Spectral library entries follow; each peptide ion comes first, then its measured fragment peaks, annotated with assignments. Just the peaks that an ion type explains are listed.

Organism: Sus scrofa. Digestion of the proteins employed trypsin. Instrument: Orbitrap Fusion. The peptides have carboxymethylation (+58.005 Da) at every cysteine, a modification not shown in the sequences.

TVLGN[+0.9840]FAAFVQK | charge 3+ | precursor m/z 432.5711
(120.081,0.98) F immonium,(129.102,0.19) y1-H2O,(130.087,0.08) y1-NH3,(147.114,0.14) y1,(173.129,1.00) a2,
(191.118,0.16) int(FA-CO),(201.125,0.45) b2,(219.114,0.27) int(FA),(228.135,0.19) int(VQ),(257.161,0.22) y2-H2O,
(258.146,0.47) y2-NH3,(261.158,0.12) y4++,(275.173,0.39) y2,(286.141,0.31) int(LGN[+0.9840]),(374.243,0.52) y3,
(486.260,0.19) b5,(521.311,0.68) y4,(592.350,0.95) y5,(615.316,0.12) b6-H2O,(633.327,0.12) b6,
(663.391,0.26) y6
Certainty: 98%